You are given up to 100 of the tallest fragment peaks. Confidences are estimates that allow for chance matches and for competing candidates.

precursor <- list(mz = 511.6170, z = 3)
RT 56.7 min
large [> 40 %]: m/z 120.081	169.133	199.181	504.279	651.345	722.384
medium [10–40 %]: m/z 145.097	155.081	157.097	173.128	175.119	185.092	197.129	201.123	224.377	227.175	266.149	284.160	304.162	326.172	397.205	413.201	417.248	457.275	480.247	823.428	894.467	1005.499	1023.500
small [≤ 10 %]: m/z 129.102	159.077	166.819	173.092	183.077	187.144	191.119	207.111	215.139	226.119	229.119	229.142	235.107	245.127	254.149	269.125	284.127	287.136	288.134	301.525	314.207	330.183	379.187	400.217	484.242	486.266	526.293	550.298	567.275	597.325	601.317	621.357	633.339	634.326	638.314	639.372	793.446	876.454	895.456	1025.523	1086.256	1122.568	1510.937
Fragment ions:
ion	m/z
y1 +R	175.119
y2 +E	304.162
y3 +L	417.248
y4 +S	504.279
y5 +F	651.345
y5²⁺	326.172
y6 +A	722.384
y7 +T	823.428
y8 +A	894.467
y9 +E	1023.500
y10 +V	1122.568
b2 +IL	227.175
b3 +S	314.207
b6 +PVE	639.372
y2-NH3	287.136
y3-NH3	400.217
y4-H2O	486.266
y5-H2O	633.339
y5-NH3	634.326
y8-H2O	876.454
y9-H2O	1005.499
y11-H2O²⁺	601.317
b6-H2O	621.357
b8-H2O	793.446
a2	199.181
internal AT-CO	145.097
internal AT-H2O	155.081
internal SP-CO	157.097
internal PV-CO	169.133
internal AT	173.092
internal LS-CO	173.128
internal SP	185.092
internal PV	197.129
internal LS	201.123
internal FS-CO	207.111
internal VE	229.119
internal FS	235.107
internal SPV-H2O	266.149
internal SPV	284.160
internal PVEA	397.205
internal SPVE	413.201
imm(F)	120.081
Peptide matches:
1) ILSPVEATAFSLER | 99%
Mods: none; Mass error: +3.0 ppm; Explained intensity: 82%; Backbone bonds with an ion: 12 of 13; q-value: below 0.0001; Precursor neutral mass: 1531.829 Da; Order not shown by the fragments: none

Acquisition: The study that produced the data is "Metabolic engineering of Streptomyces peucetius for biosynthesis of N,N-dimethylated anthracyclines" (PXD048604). Sampled organism(s): Streptomyces peucetius subsp. caesius. The protease used was trypsin. Instrument: Q Exactive HF; fragmentation: HCD.